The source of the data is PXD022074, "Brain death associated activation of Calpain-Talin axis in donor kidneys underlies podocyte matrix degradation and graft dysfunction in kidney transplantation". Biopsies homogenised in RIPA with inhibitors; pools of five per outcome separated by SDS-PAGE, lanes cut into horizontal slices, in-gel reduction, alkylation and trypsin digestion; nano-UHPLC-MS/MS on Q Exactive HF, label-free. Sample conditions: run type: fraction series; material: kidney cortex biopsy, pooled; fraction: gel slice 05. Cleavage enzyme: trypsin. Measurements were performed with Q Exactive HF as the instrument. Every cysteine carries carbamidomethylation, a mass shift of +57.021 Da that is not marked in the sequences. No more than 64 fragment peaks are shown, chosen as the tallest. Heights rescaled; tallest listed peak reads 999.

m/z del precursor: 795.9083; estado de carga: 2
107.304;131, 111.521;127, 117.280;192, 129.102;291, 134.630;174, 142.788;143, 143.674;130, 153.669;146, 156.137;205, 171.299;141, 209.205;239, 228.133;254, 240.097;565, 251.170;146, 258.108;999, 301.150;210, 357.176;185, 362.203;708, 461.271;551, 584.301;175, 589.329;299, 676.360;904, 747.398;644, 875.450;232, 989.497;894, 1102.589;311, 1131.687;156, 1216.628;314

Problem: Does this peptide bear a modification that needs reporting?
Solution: No.

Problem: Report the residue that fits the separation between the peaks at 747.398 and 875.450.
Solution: Taking the difference yields 128.052, in agreement with glutamine (Q), residue mass 128.059.

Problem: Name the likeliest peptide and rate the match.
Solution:
  STSVNLNQASGAVGSAK - 99%

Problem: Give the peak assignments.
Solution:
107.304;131 ?, 111.521;127 ?, 117.280;192 ?, 129.102;291 y1-H2O, 134.630;174 ?, 142.788;143 ?, 143.674;130 ?, 153.669;146 ?, 156.137;205 ?, 171.299;141 ?, 209.205;239 ?, 228.133;254 int. NL, 240.097;565 ?, 251.170;146 ?, 258.108;999 b3-H2O, 301.150;210 int. SVN, 357.176;185 b4-H2O, 362.203;708 y4, 461.271;551 y5, 584.301;175 b6-H2O, 589.329;299 y7, 676.360;904 y8, 747.398;644 y9, 875.450;232 y10, 989.497;894 y11, 1102.589;311 y12, 1131.687;156 ?, 1216.628;314 y13

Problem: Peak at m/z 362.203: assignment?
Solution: The ion at m/z 362.203 is y4, corresponding to the last 4 residues (GSAK), charge 1+.

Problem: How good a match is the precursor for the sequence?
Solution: The m/z should be 795.9077 in theory, so the error is +0.7 ppm.

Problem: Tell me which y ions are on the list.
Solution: y4, y5, y7, y8, y9, y10, y11, y12 and y13.